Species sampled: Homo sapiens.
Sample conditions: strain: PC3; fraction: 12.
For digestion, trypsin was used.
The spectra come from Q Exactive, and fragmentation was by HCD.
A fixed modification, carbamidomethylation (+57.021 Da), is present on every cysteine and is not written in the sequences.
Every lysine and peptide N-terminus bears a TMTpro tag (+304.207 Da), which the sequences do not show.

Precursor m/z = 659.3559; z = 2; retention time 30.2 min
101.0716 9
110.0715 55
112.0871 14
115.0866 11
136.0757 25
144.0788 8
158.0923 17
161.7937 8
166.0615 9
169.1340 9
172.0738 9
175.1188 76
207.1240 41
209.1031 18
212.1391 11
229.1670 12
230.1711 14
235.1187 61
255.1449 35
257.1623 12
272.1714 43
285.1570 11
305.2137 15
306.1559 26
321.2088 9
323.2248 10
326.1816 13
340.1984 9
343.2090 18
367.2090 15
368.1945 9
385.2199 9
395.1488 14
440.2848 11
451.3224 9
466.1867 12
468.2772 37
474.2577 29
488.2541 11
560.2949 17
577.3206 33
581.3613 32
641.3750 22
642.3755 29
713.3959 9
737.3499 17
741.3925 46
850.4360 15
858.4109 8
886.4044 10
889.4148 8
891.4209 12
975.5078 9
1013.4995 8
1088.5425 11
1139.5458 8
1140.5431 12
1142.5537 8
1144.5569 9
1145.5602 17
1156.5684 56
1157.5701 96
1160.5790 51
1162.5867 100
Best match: YICPHAPR 99%
Mods: only the fixed ones | Calculated monoisotopic mass: 1316.6984 Da | Precursor error: -0.9 ppm | Explained intensity: 43% | Protein match: Acyl-protein thioesterase 2 (LYPLA2, O95372)
Interpreted peaks: 110.0715: imm. H; 112.0871: imm. R-17; 136.0757: imm. Y; 158.0923: y(1)-17; 175.1188: y(1); 255.1449: y(2)-17; 272.1714: y(2); 305.2137: tag ion; 306.1559: internal PHA; 326.1816: y(3)-17; 343.2090: y(3); 395.1488: internal CPH; 440.2848: a(1); 466.1867: internal CPHA; 468.2772: b(1); 488.2541: b(5)^2; 560.2949: y(5)-17; 577.3206: y(5); 581.3613: b(2); 713.3959: a(3); 737.3499: y(6); 741.3925: b(3); 850.4360: y(7); 975.5078: b(5)